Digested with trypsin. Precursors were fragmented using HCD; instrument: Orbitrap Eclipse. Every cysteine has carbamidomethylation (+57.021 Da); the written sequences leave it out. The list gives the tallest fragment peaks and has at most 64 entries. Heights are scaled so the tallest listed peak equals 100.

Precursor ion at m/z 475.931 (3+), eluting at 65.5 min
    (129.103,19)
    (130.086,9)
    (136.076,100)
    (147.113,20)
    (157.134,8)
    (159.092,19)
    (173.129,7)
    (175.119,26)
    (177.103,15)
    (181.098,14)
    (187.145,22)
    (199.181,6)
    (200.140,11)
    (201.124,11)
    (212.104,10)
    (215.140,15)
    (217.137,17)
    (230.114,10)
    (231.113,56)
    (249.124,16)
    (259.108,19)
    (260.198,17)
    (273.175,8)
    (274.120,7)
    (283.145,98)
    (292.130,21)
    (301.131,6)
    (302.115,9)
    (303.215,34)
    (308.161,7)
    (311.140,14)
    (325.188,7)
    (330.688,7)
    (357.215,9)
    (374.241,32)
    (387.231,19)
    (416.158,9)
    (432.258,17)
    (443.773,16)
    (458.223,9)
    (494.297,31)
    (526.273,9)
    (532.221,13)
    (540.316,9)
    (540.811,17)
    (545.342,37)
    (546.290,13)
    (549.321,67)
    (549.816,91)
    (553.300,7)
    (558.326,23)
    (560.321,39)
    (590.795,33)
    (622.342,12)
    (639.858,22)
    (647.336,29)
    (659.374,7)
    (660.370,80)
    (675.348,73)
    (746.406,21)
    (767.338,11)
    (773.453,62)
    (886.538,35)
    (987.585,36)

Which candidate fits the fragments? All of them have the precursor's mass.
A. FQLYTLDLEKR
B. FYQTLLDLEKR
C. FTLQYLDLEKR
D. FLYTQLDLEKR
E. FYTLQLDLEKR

Candidate B, FYQTLLDLEKR. How many b and y ions match? 10 for A, 16 for B, 11 for C, 10 for D and 12 for E.

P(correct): 0.99
Marked peaks: Y immonium (136.076), y1 (175.119), int(TL-28) (187.145), int(QT-18) (212.104), int(TL) (215.140), int(QT) (230.114), y4^2 (273.175), a2 (283.145), int(YQ) (292.130), y2 (303.215), b2 (311.140), y5^2 (330.688), y6^2 (387.231), y3 (432.258), y7^2 (443.773), y8^2 (494.297), y4 (545.342), y9-18^2 (549.321), y9-17^2 (549.816), y9^2 (558.326), y10^2 (639.858), y5 (660.370), y6 (773.453), y7 (886.538), y8 (987.585)